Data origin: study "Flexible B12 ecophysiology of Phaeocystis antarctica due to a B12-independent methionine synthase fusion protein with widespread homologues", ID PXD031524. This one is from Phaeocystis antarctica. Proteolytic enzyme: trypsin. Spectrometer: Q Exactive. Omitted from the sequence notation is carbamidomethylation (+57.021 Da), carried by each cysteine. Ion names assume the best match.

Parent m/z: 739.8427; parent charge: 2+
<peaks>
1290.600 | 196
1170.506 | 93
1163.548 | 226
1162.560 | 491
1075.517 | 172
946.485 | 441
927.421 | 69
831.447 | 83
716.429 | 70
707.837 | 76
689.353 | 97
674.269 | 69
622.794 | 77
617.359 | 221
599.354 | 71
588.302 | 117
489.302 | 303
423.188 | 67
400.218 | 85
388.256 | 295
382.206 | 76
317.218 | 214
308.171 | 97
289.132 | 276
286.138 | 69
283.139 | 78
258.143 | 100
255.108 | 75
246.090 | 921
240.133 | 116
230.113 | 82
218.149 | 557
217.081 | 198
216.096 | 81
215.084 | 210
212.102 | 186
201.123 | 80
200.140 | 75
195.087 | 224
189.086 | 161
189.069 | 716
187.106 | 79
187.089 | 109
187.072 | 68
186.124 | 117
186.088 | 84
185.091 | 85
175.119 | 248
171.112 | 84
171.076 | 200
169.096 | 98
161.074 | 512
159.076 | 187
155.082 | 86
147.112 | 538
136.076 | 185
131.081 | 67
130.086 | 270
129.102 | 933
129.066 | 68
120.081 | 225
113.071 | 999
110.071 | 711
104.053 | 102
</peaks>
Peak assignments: y1 +K = 147.112; y2 +A = 218.149; y3 +V = 317.218; y4 +A = 388.256; y5 +T = 489.302; y6 +Q = 617.359; y7 +V = 716.429; y8 +D = 831.447; y9 +D = 946.485; y10 +E = 1075.517; y11 +S = 1162.560; y13 +GA = 1290.600; b2 +GM = 189.069; b3 +G = 246.090; y1-H2O = 129.102; y1-NH3 = 130.086; y2-H2O = 200.140; y2-NH3 = 201.123; y6-H2O = 599.354; a2 = 161.074; GA internal = 129.066; AS-CO internal = 131.081; AS internal = 159.076; AV internal = 171.112; SE-CO internal = 189.086; QT-H2O internal = 212.102; GAS internal = 216.096; SE internal = 217.081; QT internal = 230.113; VQTA internal = 400.218; Imm-M = 104.053
Matches:
1. GMGASEDDVQTAVAK (very high, 99%)
Mods: none; Explained intensity: 61%; Bond coverage: 13 of 14; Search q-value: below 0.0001; From protein: Ketosynthase family 3 (KS3) domain-containing protein (PANT1444_LOCUS21602, A0A7S0I5Z8); Position in protein: 181-195; Order taken from the database: G1-M2